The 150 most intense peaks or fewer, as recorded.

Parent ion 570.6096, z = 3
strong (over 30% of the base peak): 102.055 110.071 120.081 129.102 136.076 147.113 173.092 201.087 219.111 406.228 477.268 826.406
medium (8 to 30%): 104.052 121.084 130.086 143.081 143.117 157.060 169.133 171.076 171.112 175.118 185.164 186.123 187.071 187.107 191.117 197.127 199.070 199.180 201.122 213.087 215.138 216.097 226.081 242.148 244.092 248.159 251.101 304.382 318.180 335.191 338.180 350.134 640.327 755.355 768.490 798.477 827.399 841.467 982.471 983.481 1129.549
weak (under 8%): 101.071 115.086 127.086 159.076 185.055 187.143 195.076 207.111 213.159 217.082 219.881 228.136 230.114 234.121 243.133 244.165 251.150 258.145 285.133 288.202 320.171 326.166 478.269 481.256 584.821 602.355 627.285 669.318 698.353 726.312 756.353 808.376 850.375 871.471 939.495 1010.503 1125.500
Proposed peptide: NESLHFGVADYAASTK (99%)
Modifications: none
Elemental formula: C75H112N20O26
Calculated monoisotopic mass: 1708.8057 Da
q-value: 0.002
Protein match: HpcH/HpaI aldolase/citrate lyase domain-containing protein (PCOR1329_LOCUS28404, A0ABN9SBY0)
Precursor neutral mass: 1708.807 Da
Order not fixed by the main ion series: N1-E2, S3-H5, F6-A9
Assigned peaks:
- 147.113: y1
- 248.159: y2
- 335.191: y3
- 406.228: y4
- 477.268: y5
- 640.327: y6
- 755.355: y7
- 1129.549: y11
- 244.092: b2
- 129.102: y1-H2O
- 130.086: y1-NH3
- 808.376: y8-H2O
- 226.081: b2-H2O
- 216.097: a2
- 115.086: int AA-CO
- 143.081: int AA
- 143.117: int VA-CO
- 159.076: int AS
- 171.112: int VA
- 187.071: int AD
- 199.070: int ES-H2O
- 201.122: int SL
- 217.082: int ES
- 228.136: int GVA
- 230.114: int AAS
- 251.150: int LH
- 285.133: int HF
- 320.171: int SLH-H2O
- 338.180: int SLH
- 350.134: int ADY
- 102.055: imm(E)
- 110.071: imm(H)
- 120.081: imm(F)
- 136.076: imm(Y)
- 121.084: imm(F) iso1
- 478.269: y5 iso1
- 756.353: y7 iso1

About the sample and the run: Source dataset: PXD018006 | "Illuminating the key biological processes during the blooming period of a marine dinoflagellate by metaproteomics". The sample derives from Prorocentrum donghaiense. Experimental condition: material: cells (field phytoplankton); setting: coastal sea, dinoflagellate bloom area; extract: tryptic peptides, high-pH reversed-phase fraction. The proteins underwent trypsin digestion. Fragmentation was carried out by HCD, with Q Exactive HF as the instrument.